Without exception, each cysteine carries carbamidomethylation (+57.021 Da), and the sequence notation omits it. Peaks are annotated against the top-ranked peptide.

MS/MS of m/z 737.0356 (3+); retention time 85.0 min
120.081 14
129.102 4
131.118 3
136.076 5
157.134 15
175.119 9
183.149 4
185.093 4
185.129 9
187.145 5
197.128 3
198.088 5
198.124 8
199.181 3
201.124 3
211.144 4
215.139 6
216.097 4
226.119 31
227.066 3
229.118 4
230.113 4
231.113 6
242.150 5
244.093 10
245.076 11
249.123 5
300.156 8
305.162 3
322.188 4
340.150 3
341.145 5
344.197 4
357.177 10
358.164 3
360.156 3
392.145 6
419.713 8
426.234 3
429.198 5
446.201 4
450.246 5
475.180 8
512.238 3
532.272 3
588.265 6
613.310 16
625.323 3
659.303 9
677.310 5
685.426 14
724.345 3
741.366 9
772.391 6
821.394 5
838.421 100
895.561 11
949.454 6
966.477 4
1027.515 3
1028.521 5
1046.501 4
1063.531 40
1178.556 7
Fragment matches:
  838.42 y6
  1063.53 y8
  226.12 int PQ
  613.31 y4
  157.13 a2
  120.08 imm F
  245.08 int DE
  244.09 int QD
  357.18 int IQD
  185.13 b2
  175.12 y1
  741.37 y5
  659.30 b6-H2O
  198.12 int PQ-CO
  419.71 y6++
  300.16 b3
  1178.56 y9
  392.15 int DEF
  231.11 int FT-H2O
  772.39 b7-H2O
  215.14 int TI
  949.45 y7-NH3
  187.15 int TI-CO
  821.39 y6-NH3
  136.08 imm Y
  429.20 b4
  249.12 int FT
  450.25 y3
  242.15 int IQ
  677.31 b6
  341.15 int QDP
  216.10 int QD-CO
  1046.50 y8-NH3
  966.48 y7
  229.12 int LD
  322.19 y2
  532.27 y8++
  358.16 int LDE
  227.07 int DE-H2O
  305.16 y2-NH3
  197.13 int TI-H2O
  724.35 y5-NH3
  201.12 int LD-CO
  340.15 int LDE-H2O
Proposed sequence: ALDEFTIIQDPQPQYQFR
Probability correct: 99%
Competing matches: none in contention
Calculated monoisotopic mass: 2208.0851 Da; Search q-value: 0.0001

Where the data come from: organism=Mus musculus. Sample details: material: prostate; treatment: untreated; time: 8 weeks. The protease here was trypsin. Instrument: Q Exactive; fragmentation: HCD.